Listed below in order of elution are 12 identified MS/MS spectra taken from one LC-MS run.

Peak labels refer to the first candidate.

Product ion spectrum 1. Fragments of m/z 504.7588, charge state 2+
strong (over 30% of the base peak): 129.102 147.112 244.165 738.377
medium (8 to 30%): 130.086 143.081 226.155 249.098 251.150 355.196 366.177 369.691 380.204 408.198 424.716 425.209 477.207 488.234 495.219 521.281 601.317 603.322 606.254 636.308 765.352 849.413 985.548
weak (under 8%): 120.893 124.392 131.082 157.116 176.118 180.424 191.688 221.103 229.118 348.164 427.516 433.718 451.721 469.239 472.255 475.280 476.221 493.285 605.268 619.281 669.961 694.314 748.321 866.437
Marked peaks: {"y1 +K": 147.11, "y2 +P": 244.17, "y4 +DE": 488.23, "y5 +L": 601.32, "y6 +H": 738.38, "y6^2+": 369.69, "y7 +Q": 866.44, "y7^2+": 433.72, "y8^2+ +A": 469.24, "b2 +AA": 143.08, "b4 +QH": 408.20, "b5 +L": 521.28, "b6 +D": 636.31, "b7 +E": 765.35, "y1-H2O": 129.10, "y1-NH3": 130.09, "y2-H2O": 226.16, "y3-H2O": 355.20, "y7-NH3": 849.41, "y7-H2O^2+": 424.72, "y7-NH3^2+": 425.21, "b6-NH3": 619.28, "b7-NH3": 748.32, "a4": 380.20, "a5": 493.29, "int LD": 229.12, "int HL": 251.15, "int HLD": 366.18, "int HLDE": 495.22}
Putative peptide: AAQHLDEPK - very high, 99%
Calculated mass: 1007.5036 Da; Observed mass: 1007.503 Da

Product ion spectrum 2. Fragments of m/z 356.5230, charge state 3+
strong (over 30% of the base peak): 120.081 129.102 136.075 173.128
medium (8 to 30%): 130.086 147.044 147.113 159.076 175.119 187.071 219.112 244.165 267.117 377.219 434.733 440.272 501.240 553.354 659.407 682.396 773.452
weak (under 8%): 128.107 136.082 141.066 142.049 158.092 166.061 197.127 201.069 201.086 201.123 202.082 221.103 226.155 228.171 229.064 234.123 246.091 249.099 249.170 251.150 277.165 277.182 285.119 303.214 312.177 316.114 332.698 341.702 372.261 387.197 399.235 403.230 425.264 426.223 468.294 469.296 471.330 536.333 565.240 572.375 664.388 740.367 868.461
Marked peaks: {"y1 +K": 147.11, "y2 +P": 244.17, "y3 +K": 372.26, "y4 +V": 471.33, "y5 +T": 572.38, "y6 +S": 659.41, "y7 +N": 773.45, "y1-H2O": 129.10, "y1-NH3": 130.09, "y2-H2O": 226.16, "a2": 267.12, "immonium Y": 136.08}
Putative peptide: YMNSTVKPK - very high, 99%
Calculated mass: 1066.5481 Da; Protein's organism: Marchantia polymorpha; Observed mass: 1066.547 Da

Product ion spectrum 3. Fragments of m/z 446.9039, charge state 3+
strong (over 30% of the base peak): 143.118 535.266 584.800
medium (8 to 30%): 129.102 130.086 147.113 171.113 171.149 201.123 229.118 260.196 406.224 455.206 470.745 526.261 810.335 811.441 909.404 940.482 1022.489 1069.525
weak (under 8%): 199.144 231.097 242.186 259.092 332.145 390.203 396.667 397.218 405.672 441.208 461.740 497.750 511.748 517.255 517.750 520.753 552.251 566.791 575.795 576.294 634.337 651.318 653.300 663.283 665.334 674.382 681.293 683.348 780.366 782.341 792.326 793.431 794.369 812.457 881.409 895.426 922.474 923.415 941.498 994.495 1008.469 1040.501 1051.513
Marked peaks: {"y1 +K": 147.11, "y2 +L": 260.20, "y5 +REE": 674.38, "y6 +H": 811.44, "y6^2+": 406.22, "y7 +E": 940.48, "y7^2+": 470.75, "y8 +E": 1069.53, "y8^2+": 535.27, "y9^2+ +V": 584.80, "y9^3+": 390.20, "y10^2+ +V": 634.34, "b2 +AV": 171.11, "y1-H2O": 129.10, "y1-NH3": 130.09, "y6-H2O": 793.43, "y6-H2O^2+": 397.22, "y7-H2O": 922.47, "y7-H2O^2+": 461.74, "y8-H2O": 1051.51, "y8-H2O^2+": 526.26, "y9-H2O^2+": 575.80, "a2": 143.12, "a3": 242.19, "int VV-CO": 171.15, "int VV": 199.14, "int VE-CO": 201.12, "int VE": 229.12, "int EE-CO": 231.10, "int EE": 259.09, "int EEHR": 552.25, "y9-H2O^2+ 13C": 576.29}
Putative peptide: AVVEEHREELK - very high, 99%
Calculated mass: 1337.6939 Da; Protein's organism: Marchantia polymorpha; Observed mass: 1337.690 Da

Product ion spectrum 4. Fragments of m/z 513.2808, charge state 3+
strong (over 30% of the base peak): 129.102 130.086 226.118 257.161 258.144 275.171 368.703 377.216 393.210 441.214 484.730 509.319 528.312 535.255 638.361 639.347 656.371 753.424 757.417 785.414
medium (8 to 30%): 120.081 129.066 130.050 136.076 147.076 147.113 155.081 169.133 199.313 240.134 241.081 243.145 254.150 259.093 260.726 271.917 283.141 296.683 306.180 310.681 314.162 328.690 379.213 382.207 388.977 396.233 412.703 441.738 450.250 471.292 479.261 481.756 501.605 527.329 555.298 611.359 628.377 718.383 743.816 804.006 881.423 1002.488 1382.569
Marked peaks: {"y1 +K": 147.11, "y2 +Q": 275.17, "y4 +PV": 471.29, "y5 +G": 528.31, "y7 +PQ": 753.42, "y7^2+": 377.22, "b4": 527.33, "b5 +E": 656.37, "b5^2+": 328.69, "b6 +E": 785.41, "b6^2+": 393.21, "b7^2+ +P": 441.74, "y1-H2O": 129.10, "y1-NH3": 130.09, "y2-H2O": 257.16, "y2-NH3": 258.14, "y7-NH3^2+": 368.70, "b4-H2O": 509.32, "b5-H2O": 638.36, "b5-NH3": 639.35, "a5": 628.38, "a6": 757.42, "int GP": 155.08, "int PQ": 226.12, "int EE-H2O": 241.08, "int GPV": 254.15, "int EE": 259.09, "int PQG": 283.14, "int QGPV": 382.21, "int PQGPV": 479.26}
Putative peptide: RKLEEEPQGPVQK - very high, 99%
Calculated mass: 1536.8260 Da; Protein's organism: Marchantia polymorpha; Observed mass: 1536.821 Da

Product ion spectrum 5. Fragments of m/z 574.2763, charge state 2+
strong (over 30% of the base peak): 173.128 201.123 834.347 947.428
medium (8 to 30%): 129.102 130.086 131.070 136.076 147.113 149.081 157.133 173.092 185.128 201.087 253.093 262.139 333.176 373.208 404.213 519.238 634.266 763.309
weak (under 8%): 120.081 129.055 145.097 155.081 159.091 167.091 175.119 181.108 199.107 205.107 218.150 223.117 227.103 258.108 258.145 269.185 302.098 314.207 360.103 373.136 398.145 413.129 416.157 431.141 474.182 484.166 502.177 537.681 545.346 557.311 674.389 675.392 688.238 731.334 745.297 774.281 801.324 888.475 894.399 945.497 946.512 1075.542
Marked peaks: {"y1 +K": 147.11, "y2 +D": 262.14, "y3 +A": 333.18, "y4 +A": 404.21, "y5 +D": 519.24, "y6 +D": 634.27, "y7 +E": 763.31, "y8 +A": 834.35, "y9 +I": 947.43, "b2 +SL": 201.12, "b3 +I": 314.21, "y1-H2O": 129.10, "y1-NH3": 130.09, "y7-H2O": 745.30, "a2": 173.13, "int IA-CO": 157.13, "int AE-CO": 173.09, "int IA": 185.13, "int AE": 201.09, "int DAA": 258.11, "int DDA": 302.10, "int EDD": 360.10, "int DDAA": 373.14, "int AEDD": 431.14}
Putative peptide: SLIAEDDAADK - very high, 99%
Calculated mass: 1146.5404 Da; Protein's organism: Marchantia polymorpha; Observed mass: 1146.538 Da

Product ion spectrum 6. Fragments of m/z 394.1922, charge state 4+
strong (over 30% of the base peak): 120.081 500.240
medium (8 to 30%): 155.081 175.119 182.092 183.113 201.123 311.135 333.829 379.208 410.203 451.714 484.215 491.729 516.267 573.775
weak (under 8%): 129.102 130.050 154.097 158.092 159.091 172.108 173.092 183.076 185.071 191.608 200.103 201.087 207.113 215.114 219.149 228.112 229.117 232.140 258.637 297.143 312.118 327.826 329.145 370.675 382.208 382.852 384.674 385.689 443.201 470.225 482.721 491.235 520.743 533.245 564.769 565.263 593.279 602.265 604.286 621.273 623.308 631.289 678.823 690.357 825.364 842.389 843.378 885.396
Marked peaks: {"y1 +R": 175.12, "y2 +G": 232.14, "y3 +F": 379.21, "y4 +H": 516.27, "y4^2+": 258.64, "y5 +D": 631.29, "y7^2+ +DR": 451.71, "y8^2+ +P": 500.24, "y8^3+": 333.83, "y9^2+ +F": 573.78, "y9^3+": 382.85, "y10^2+ +V": 623.31, "b2 +QA": 200.10, "b3 +E": 329.15, "y1-NH3": 158.09, "y2-NH3": 215.11, "y6-NH3^2+": 385.69, "y7-NH3": 885.40, "y7-NH3^2+": 443.20, "y8-H2O^2+": 491.24, "y8-NH3^2+": 491.73, "y9-H2O^2+": 564.77, "y9-NH3^2+": 565.26, "y11-H2O^2+": 678.82, "b2-H2O": 182.09, "b2-NH3": 183.08, "b3-H2O": 311.14, "b3-NH3": 312.12, "b4-H2O": 410.20, "b9-H2O^2+": 520.74, "a2": 172.11, "int AE-CO": 173.09, "int AE": 201.09, "int EV-CO": 201.12, "int EV": 229.12, "int PDRD": 484.22, "int PDRDH": 621.27, "immonium F": 120.08}
Putative peptide: QAEVFPDRDHFGR - very high, 99%
Calculated mass: 1572.7433 Da; Observed mass: 1572.740 Da

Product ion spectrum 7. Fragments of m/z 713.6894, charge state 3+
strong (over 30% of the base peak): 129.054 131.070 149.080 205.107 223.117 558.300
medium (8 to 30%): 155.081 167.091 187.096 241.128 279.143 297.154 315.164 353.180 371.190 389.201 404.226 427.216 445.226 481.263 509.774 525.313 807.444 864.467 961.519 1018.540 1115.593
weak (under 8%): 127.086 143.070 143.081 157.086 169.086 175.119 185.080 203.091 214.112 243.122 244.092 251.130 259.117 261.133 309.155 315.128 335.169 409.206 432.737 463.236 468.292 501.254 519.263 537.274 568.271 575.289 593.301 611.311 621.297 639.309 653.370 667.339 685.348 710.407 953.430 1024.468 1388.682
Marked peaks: {"y1 +R": 175.12, "y4 +PPV": 468.29, "y5 +G": 525.31, "y6 +Q": 653.37, "y8 +PG": 807.44, "y8^2+": 404.23, "y9 +G": 864.47, "y9^2+": 432.74, "y10 +P": 961.52, "y10^2+": 481.26, "y11 +G": 1018.54, "y11^2+": 509.77, "y12 +P": 1115.59, "y12^2+": 558.30, "b2 +AA": 143.08, "b8": 639.31, "b12": 953.43, "b13 +A": 1024.47, "b8-H2O": 621.30, "a8": 611.31, "int ADG": 244.09, "int PGPG": 309.16, "int AADG": 315.13}
Putative peptide: AAADGPGVAADGAPGPGPGQGPPVR - very high, 99%
Calculated mass: 2138.0505 Da; Protein's organism: Marchantia polymorpha; Observed mass: 2138.046 Da

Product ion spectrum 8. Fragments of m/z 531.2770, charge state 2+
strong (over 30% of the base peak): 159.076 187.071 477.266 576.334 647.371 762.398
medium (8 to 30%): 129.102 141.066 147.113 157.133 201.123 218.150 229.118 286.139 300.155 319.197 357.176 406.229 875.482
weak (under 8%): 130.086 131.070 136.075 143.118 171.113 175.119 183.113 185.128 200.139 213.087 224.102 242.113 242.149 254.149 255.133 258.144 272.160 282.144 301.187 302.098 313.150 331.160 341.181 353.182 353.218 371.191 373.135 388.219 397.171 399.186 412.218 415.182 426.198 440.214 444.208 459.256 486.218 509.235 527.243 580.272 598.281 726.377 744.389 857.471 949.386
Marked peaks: {"y1 +K": 147.11, "y2 +A": 218.15, "y3 +T": 319.20, "y4 +S": 406.23, "y5 +A": 477.27, "y6 +V": 576.33, "y7 +A": 647.37, "y8 +D": 762.40, "y9 +L": 875.48, "b2 +DA": 187.07, "b3 +L": 300.16, "b4 +D": 415.18, "b5 +A": 486.22, "y1-H2O": 129.10, "y1-NH3": 130.09, "y2-H2O": 200.14, "y2-NH3": 201.12, "y3-H2O": 301.19, "y4-H2O": 388.22, "y5-H2O": 459.26, "y8-H2O": 744.39, "y9-H2O": 857.47, "b3-H2O": 282.14, "b4-H2O": 397.17, "a2": 159.08, "a3": 272.16, "int AV-CO": 143.12, "int AL-CO": 157.13, "int AV": 171.11, "int AL": 185.13, "int LD": 229.12, "int AVA": 242.15, "int VAS": 258.14, "int DAV": 286.14, "int ASTA": 331.16, "int DAVA": 357.18, "int ALDA": 371.19}
Putative peptide: DALDAVASTAK - very high, 99%
Calculated mass: 1060.5401 Da; Observed mass: 1060.539 Da

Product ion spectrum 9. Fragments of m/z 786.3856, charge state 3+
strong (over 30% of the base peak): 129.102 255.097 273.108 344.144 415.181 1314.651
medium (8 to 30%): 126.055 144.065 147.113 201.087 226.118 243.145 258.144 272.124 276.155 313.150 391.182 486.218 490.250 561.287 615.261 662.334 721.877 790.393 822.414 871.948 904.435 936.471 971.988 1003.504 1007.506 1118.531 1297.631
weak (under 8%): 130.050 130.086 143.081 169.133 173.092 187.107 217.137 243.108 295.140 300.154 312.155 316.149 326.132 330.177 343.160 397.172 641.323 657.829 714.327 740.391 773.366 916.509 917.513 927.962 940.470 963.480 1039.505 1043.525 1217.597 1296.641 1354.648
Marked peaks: {"y1 +K": 147.11, "y2 +E": 276.16, "y3 +D": 391.18, "y4 +V": 490.25, "y5 +A": 561.29, "y6 +T": 662.33, "y7 +Q": 790.39, "y8 +N": 904.44, "y9 +V": 1003.50, "y10 +D": 1118.53, "y11 +V": 1217.60, "y12 +P": 1314.65, "y12^2+": 657.83, "y13^2+ +K": 721.88, "y15^2+ +SN": 822.41, "y16^2+ +V": 871.95, "y17^2+ +E": 936.47, "y18^2+ +A": 971.99, "y19^2+ +A": 1007.51, "b1 +(+42.01)-T": 144.07, "b2 +E": 273.11, "b3 +A": 344.14, "b4 +A": 415.18, "b5 +A": 486.22, "b6 +E": 615.26, "b7 +V": 714.33, "b13": 1354.65, "y1-H2O": 129.10, "y1-NH3": 130.09, "y2-H2O": 258.14, "y7-NH3": 773.37, "y12-H2O": 1296.64, "y12-NH3": 1297.63, "y17-NH3^2+": 927.96, "y18-NH3^2+": 963.48, "b2-H2O": 255.10, "b3-H2O": 326.13, "b4-H2O": 397.17, "a3": 316.15, "int AA": 143.08, "int TA": 173.09, "int VS": 187.11, "int EA": 201.09, "int NQ": 243.11, "int NK": 243.15, "int EAA": 272.12, "int AEV": 300.15, "int PVD": 312.16, "int SNK": 330.18, "int EAAA": 343.16}
Putative peptide: (+42.01)-TEAAAEVSNKPVDVNQTAVDEK - very high, 99%
Calculated mass: 2356.1394 Da; Protein's organism: Marchantia polymorpha; Observed mass: 2356.135 Da

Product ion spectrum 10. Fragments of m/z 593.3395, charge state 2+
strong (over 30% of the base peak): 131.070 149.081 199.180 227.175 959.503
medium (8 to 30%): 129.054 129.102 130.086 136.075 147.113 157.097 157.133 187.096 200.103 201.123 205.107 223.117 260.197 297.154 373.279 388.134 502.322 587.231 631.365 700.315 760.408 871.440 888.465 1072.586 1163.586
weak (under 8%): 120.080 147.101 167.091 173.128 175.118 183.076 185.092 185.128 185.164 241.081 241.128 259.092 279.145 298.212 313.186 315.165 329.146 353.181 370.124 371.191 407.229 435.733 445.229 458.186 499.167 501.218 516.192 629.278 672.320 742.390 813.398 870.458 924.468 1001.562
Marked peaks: {"y1 +K": 147.11, "y2 +I": 260.20, "y3 +I": 373.28, "y4 +E": 502.32, "y5 +E": 631.37, "y6 +E": 760.41, "y7 +Q": 888.47, "y8 +A": 959.50, "y9 +L": 1072.59, "b2 +LL": 227.18, "b3 +A": 298.21, "b7": 813.40, "y1-H2O": 129.10, "y1-NH3": 130.09, "y6-H2O": 742.39, "y7-H2O": 870.46, "y7-NH3": 871.44, "y7-H2O^2+": 435.73, "a2": 199.18, "int LA-CO": 157.13, "int LA": 185.13, "int AQ": 200.10, "int EE-H2O": 241.08, "int EE": 259.09, "int LAQ": 313.19, "int AQE": 329.15, "int EEE-H2O": 370.12, "int EEE": 388.13, "int AQEE": 458.19, "int EEEI": 501.22, "int QEEE": 516.19}
Putative peptide: LLAQEEEIIK - very high, 99%
Calculated mass: 1184.6653 Da; Observed mass: 1184.664 Da

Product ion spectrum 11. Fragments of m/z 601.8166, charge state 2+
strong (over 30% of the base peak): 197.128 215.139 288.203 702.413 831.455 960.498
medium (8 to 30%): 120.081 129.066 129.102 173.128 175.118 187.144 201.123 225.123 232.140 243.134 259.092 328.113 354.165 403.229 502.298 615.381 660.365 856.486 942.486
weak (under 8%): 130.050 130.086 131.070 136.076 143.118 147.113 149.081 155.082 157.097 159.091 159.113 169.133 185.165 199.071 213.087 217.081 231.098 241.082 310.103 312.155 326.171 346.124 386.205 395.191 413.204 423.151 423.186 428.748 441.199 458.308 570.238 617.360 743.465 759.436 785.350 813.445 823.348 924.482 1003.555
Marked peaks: {"y1 +R": 175.12, "y2 +L": 288.20, "y3 +D": 403.23, "y4 +V": 502.30, "y5 +L": 615.38, "y6 +S": 702.41, "y7 +E": 831.46, "y8 +E": 960.50, "b2 +EI": 243.13, "y3-NH3": 386.21, "y7-H2O": 813.45, "y8-H2O": 942.49, "b2-H2O": 225.12, "b3-H2O": 354.17, "b5-H2O": 570.24, "a2": 215.14, "int SL-CO": 173.13, "int ES-H2O": 199.07, "int SL": 201.12, "int ES": 217.08, "int EE-CO": 231.10, "int EE-H2O": 241.08, "int EE": 259.09, "int EES-H2O": 328.11, "int EES": 346.12}
Putative peptide: EIEESLVDLR - very high, 99%
Calculated mass: 1201.6190 Da; Protein's organism: Marchantia polymorpha; Observed mass: 1201.619 Da

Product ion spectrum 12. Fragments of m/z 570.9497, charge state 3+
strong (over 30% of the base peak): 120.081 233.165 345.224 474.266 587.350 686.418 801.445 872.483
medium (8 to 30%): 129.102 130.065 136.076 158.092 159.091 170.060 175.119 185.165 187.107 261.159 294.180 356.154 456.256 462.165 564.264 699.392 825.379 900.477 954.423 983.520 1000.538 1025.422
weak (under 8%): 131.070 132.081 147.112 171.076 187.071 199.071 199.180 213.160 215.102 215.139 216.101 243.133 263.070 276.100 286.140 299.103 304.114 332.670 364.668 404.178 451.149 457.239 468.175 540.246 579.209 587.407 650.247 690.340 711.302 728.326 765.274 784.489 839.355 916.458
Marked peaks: {"y1 +R": 175.12, "y3 +GL": 345.22, "y4 +E": 474.27, "y5 +I": 587.35, "y5^2+": 294.18, "y6 +V": 686.42, "y7 +D": 801.45, "y8 +A": 872.48, "y9 +Q": 1000.54, "b2 +LF": 261.16, "b5 +STD": 564.26, "b6 +M(+15.99)": 711.30, "b7 +Q": 839.36, "b9 +AD": 1025.42, "y1-NH3": 158.09, "y4-H2O": 456.26, "y4-NH3": 457.24, "y9-NH3": 983.52, "a2": 233.17, "int VI-CO": 185.17, "int AD": 187.07, "int DV-CO": 187.11, "int VI": 213.16, "int DV": 215.10, "int IE-CO": 215.14, "int IE": 243.13, "int DM(+15.99)": 263.07, "int M(+15.99)Q": 276.10, "int ADV": 286.14, "int STD": 304.11, "int STDM(+15.99)": 451.15, "int DM(+15.99)QA": 462.17, "immonium F": 120.08}
Putative peptide: LFSTDM(+15.99)QADVIEGLR - very high, 99%
Calculated mass: 1709.8294 Da; Protein's organism: Marchantia polymorpha; Observed mass: 1709.827 Da

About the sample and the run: Sample organism: Marchantia polymorpha. Proteins were digested with trypsin. Setup: Orbitrap Exploris 480, HCD.